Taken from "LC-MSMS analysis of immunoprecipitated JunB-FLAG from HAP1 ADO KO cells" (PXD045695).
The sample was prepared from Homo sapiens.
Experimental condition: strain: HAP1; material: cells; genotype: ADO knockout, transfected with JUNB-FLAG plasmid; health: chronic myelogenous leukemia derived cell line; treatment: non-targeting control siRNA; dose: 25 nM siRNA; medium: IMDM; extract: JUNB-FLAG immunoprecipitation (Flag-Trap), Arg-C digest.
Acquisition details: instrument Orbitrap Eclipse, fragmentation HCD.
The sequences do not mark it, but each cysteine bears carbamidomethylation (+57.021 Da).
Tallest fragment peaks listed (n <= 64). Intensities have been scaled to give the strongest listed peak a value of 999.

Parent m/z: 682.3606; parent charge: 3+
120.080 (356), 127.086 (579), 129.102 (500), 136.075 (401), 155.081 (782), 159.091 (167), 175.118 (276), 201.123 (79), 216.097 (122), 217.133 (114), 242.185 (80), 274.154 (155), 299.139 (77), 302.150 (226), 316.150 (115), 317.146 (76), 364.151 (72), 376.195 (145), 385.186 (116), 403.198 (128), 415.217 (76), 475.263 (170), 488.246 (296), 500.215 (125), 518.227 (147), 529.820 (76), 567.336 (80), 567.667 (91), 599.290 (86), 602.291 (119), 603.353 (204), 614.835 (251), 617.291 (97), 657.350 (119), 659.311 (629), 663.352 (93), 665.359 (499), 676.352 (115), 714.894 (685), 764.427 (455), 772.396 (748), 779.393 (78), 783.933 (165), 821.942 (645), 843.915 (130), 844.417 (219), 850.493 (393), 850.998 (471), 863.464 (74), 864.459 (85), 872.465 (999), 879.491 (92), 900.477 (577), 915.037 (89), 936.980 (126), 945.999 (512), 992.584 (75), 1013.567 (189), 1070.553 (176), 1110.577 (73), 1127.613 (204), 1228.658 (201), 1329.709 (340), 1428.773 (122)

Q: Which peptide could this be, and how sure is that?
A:
1) GPFTDVVTTNLKLGNPTDR - 0.99

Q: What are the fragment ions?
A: y1 = 175.118 | y4 = 488.246 | y5 = 602.291 | y6 = 659.311 | y7 = 772.396 | y9 = 1013.567 | y10 = 1127.613 | y11 = 1228.658 | y11++ = 614.835 | y12 = 1329.709 | y12++ = 665.359 | y13 = 1428.773 | y13++ = 714.894 | y14++ = 764.427 | y15++ = 821.942 | y16++ = 872.465 | y17++ = 945.999 | y18+++ = 663.352 | b2 = 155.081 | b3 = 302.150 | b4 = 403.198 | b5 = 518.227 | b6 = 617.291 | y10-NH3 = 1110.577 | y16-H2O++ = 863.464 | b4-H2O = 385.186 | b5-H2O = 500.215 | a2 = 127.086 | a3 = 274.154 | precursor-H2O+++ = 676.352 | VT internal = 201.123 | TN internal = 216.097 | LK internal = 242.185 | TDV internal = 316.150 | TTN internal = 317.146 | FTD internal = 364.151 | TDVV internal = 415.217 | imm(F) = 120.080